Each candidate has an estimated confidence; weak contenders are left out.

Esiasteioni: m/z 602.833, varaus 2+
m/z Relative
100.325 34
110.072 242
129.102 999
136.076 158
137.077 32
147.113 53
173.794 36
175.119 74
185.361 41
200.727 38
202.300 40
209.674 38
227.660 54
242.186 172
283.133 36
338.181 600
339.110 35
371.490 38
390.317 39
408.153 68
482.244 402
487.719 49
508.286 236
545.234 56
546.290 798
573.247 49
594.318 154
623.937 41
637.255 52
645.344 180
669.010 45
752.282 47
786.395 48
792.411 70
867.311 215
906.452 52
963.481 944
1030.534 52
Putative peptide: IKGNFHAVYR
Estimated confidence: 99%
Could also be: none
PTMs: none; Chemical formula: C56H85N17O13; Share of listed intensity explained: 66%; From protein: Protein S100-A8 (S100A8, P05109); Organism: Homo sapiens; Residues whose order the peaks leave open: A7-V8
Peak annotations:
110.072 → imm. H
136.076 → imm. Y
137.077 → imm. Y M+1
175.119 → y1
242.186 → b2
338.181 → y2
482.244 → y8++
508.286 → y4
546.290 → y9++
594.318 → precursor-NH3++
645.344 → y5
792.411 → y6
906.452 → y7
963.481 → y8
1030.534 → b9

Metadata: The biological source of the sample is Homo sapiens. Fragmentation used: HCD.